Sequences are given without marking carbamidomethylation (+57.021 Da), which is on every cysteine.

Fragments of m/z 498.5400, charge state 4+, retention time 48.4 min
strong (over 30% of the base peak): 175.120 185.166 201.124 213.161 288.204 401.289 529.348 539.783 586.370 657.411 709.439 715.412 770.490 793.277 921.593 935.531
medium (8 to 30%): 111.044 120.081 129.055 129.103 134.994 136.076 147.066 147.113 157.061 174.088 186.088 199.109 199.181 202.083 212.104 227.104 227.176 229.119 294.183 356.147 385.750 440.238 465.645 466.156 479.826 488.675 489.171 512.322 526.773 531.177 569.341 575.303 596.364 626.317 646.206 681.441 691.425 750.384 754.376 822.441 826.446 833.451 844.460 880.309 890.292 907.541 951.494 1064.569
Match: IVLGLRPATPEEEGQIIR
Reliability: 99%
Modifications: none
Elemental formula: C88H151N25O27
Precursor mass error: +4.9 ppm
Intensity explained: 41%
Backbone bonds with an ion: 10 of 17
Protein match: Ubiquitin carboxyl-terminal hydrolase 32 (USP32, Q8NFA0)
Residues whose order the peaks leave open: I1-V2, G4-T9, P10-E11
Assigned peaks: y(1) = 175.120, y(2) = 288.204, y(3) = 401.289, y(4) = 529.348, y(5) = 586.370, y(6) = 715.412, y(7) = 844.460, y(15)++ = 833.451, b(2) = 213.161, b(9) = 921.593, y(4)-NH3 = 512.322, y(5)-NH3 = 569.341, y(7)-H2O = 826.446, y(9)-H2O++ = 526.773, a(2) = 185.166, int PEE = 356.147

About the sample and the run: The sample analysed here came from Homo sapiens. Fragmentation technique: HCD.